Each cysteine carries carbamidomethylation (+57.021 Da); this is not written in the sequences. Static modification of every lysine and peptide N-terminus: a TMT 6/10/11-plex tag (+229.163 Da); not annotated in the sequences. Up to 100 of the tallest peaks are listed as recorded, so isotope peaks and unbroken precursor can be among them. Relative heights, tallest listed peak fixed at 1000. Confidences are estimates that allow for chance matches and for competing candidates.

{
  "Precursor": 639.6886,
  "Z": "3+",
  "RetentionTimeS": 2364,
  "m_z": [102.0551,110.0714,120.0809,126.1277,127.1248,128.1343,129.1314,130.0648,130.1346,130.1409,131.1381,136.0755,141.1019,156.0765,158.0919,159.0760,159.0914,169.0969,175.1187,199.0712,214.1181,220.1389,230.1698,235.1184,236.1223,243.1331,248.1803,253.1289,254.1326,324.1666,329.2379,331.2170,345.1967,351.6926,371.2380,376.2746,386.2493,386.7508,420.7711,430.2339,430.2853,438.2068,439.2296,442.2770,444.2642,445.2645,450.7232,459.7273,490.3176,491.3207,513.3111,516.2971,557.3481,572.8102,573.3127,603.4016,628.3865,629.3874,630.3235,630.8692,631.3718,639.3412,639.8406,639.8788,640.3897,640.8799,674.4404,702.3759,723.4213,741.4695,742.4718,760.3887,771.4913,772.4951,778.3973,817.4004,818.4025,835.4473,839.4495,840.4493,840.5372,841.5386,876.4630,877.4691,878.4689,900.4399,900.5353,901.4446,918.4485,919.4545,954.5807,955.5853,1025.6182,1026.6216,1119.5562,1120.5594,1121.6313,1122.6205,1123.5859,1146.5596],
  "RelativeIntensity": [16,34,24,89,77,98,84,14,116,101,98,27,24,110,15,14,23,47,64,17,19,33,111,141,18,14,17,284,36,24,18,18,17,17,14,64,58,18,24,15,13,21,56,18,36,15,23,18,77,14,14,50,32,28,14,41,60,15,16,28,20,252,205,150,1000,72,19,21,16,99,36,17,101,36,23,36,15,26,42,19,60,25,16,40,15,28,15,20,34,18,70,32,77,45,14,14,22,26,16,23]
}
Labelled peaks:
376.2746,y1
490.3176,y2
603.4016,y3
674.4404,y4
771.4913,y5
386.2493,y5²⁺
900.5353,y6
516.2971,b4
702.3759,b5
817.4004,b6
918.4485,b7
1146.5596,b9
900.4399,b7-H2O
102.0551,imm(E)
159.0914,imm(W)
230.1698,whole tag
126.1277,tag reporter
127.1248,tag reporter
128.1343,tag reporter
129.1314,tag reporter
130.1346,tag reporter
130.1409,tag reporter
131.1381,tag reporter
386.7508,y5²⁺ 13C
491.3207,y2 13C
772.4951,y5 13C
818.4025,b6 13C
901.4446,b7-H2O 13C
919.4545,b7 13C
Peptide matches:
#1 ASGAWDTVEPALNK	99%
Modifications: only the fixed ones; Molecular formula: C80[13C]8H139N19[15N]2O26; Monoisotopic mass: 1916.0409 Da; Precursor mass error: +1.6 ppm; Matched intensity: 28%; Bond coverage: 10 of 13; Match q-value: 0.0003; Stretches of unproven order: A1-A4

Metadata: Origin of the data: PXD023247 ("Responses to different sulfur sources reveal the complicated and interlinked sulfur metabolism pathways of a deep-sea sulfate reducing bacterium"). The material is from Oceanidesulfovibrio marinus. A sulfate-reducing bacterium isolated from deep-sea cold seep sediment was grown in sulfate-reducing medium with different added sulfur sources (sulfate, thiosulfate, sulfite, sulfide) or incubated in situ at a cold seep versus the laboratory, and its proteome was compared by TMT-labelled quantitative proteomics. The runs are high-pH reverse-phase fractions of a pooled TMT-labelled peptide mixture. Conditions of this sample: run type: fraction series; strain: CS1; material: cells. Proteins were digested with trypsin. Fragmentation was carried out by HCD, with Q Exactive Plus as the instrument.